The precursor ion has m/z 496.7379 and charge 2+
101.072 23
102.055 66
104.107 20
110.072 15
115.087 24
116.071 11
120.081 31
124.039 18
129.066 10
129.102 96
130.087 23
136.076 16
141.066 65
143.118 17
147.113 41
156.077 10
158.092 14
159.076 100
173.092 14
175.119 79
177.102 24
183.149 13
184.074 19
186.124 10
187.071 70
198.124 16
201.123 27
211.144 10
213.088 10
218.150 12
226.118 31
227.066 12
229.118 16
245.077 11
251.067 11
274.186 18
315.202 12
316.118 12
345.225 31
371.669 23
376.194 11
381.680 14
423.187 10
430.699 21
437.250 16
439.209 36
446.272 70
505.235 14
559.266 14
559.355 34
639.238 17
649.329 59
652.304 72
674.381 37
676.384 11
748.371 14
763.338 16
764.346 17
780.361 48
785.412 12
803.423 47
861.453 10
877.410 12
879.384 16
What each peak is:
* 136.076 = imm Y
* 158.092 = y1-NH3
* 175.119 = y1
* 201.123 = a2
* 229.118 = b2
* 274.186 = y2
* 423.187 = b4-H2O
* 437.250 = y3
* 649.329 = y5
* 879.384 = y7
Hits: {"IDDPDYVR": "high"}
Modifications: none
Bond coverage: 6 of 7
Protein: 2-isopropylmalate synthase (D9Q98_010177, A0A9D4TMU2)
Protein positions: 27-34
Protein's organism: Chlorella vulgaris
Observed mass: 991.461 Da

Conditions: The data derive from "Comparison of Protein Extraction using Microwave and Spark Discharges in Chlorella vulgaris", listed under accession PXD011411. In terms of species, the sample is from Chlorella vulgaris. Sample details: material: whole cells; treatment: spark discharge; extract: pellet; time: directly processed. Digestion was done with trypsin. Peptides were fragmented with HCD and the spectra were recorded on Q Exactive.